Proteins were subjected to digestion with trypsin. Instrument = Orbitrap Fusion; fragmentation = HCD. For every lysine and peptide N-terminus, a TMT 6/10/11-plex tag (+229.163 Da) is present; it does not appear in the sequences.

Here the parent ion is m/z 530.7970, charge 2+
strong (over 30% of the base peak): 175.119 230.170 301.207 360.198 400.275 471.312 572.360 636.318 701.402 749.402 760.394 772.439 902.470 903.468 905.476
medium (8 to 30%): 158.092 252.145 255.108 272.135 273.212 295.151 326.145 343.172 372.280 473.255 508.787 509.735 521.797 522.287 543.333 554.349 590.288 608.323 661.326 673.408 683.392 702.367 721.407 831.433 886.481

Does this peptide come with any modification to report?
No, nothing to report.

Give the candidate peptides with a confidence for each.
1. AVATEANR - 90%

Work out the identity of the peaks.
175.119 (y1 +R), 360.198 (y3 +AN), 590.288 (y5 +TE), 661.326 (y6 +A), 760.394 (y7 +V), 301.207 (b1 +A), 400.275 (b2 +V), 471.312 (b3 +A), 572.360 (b4 +T), 701.402 (b5 +E), 772.439 (b6 +A), 886.481 (b7 +N), 158.092 (y1-NH3), 272.135 (y2-NH3), 343.172 (y3-NH3), 554.349 (b4-H2O), 683.392 (b5-H2O), 273.212 (a1), 372.280 (a2), 673.408 (a5), 521.797 (prec-H2O++), 522.287 (prec-NH3++), 230.170 (whole tag)